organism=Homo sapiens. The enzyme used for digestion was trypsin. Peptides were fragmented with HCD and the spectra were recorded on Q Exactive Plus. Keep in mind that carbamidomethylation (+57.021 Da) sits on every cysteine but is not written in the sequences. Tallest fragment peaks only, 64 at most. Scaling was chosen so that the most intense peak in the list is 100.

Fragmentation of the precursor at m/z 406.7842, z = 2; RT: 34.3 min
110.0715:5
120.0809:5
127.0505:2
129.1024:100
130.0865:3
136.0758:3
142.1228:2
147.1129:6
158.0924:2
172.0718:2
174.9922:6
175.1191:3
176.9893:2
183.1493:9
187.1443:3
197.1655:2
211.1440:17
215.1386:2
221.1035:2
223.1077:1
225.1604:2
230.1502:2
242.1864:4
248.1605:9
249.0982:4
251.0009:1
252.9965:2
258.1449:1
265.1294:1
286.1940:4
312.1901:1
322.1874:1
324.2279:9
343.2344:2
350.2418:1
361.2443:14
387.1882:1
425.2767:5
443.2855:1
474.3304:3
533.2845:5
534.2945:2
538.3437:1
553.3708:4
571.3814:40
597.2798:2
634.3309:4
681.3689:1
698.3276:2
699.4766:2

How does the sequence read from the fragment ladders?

With a charge of 2+, the precursor at m/z 406.7842 amounts to 811.554 Da as a neutral molecule.

Series: y; read from: C-terminus; start: water plus a proton (19.018):
y1 147.1129: +128.0951 = K
y2 248.1605: +101.0476 = T
y3 361.2443: +113.0838 = L/I
y4 474.3304: +113.0861 = L/I
y5 571.3814: +97.0510 = P
y6 699.4766: +128.0952 = K
Spacing between the final y ion and MH+: 113.08 = L/I

The sequence assigned to this spectrum is LKPILTK, and its computed mass is 811.553 Da. The mass differences alone cannot distinguish L from I.

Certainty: 0.99
Peak identities:
m/z 129.1024: y1-18
m/z 130.0865: y1-17
m/z 147.1129: y1
m/z 225.1604: b2-17
m/z 230.1502: y2-18
m/z 242.1864: b2
m/z 248.1605: y2
m/z 286.1940: y5^2
m/z 324.2279: internal PIL
m/z 343.2344: y3-18
m/z 350.2418: y6^2
m/z 361.2443: y3
m/z 425.2767: internal PILT
m/z 474.3304: y4
m/z 553.3708: y5-18
m/z 571.3814: y5
m/z 699.4766: y6